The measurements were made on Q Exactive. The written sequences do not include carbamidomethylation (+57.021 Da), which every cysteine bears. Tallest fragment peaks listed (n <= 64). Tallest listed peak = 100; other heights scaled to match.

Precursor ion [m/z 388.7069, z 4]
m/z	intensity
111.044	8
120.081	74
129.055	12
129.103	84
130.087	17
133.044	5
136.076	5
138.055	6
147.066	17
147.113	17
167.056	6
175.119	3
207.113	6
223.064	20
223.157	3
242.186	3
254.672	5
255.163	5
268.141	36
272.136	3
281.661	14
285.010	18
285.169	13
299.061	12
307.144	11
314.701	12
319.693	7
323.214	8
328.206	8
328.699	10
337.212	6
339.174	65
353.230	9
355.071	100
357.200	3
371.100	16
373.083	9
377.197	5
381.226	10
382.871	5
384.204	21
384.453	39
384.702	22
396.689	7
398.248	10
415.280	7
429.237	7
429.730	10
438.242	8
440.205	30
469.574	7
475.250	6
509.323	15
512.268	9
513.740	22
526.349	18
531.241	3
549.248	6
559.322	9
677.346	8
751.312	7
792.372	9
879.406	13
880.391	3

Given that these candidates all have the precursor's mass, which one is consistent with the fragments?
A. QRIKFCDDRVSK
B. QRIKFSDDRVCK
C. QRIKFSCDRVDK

Option B. Count of matched b and y ions: 9 for A, 17 for B and 11 for C.

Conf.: 99%
Assignments:
120.08,imm F
129.10,y1-H2O
130.09,y1-NH3
133.04,imm C(cam)
147.11,y1
242.19,int. IK
254.67,b4-H2O^2+
255.16,b4-NH3^2+
268.14,b2-NH3
272.14,int. DR
281.66,y4^2+
285.17,b2
307.14,y2
328.21,b5-H2O^2+
328.70,b5-NH3^2+
337.21,b5^2+
339.17,y5^2+
381.23,b3-NH3
382.87,b9^3+
384.20,parent-H2O^4+
384.45,parent-NH3^4+
384.70,parent-NH3^4+ iso1
396.69,y6^2+
398.25,b3
429.24,b7-H2O^2+
429.73,b7-NH3^2+
438.24,b7^2+
440.21,y7^2+
475.25,y11^3+
509.32,b4-NH3
513.74,y8^2+
526.35,b4
531.24,int. DRVC
677.35,y5
792.37,y6
879.41,y7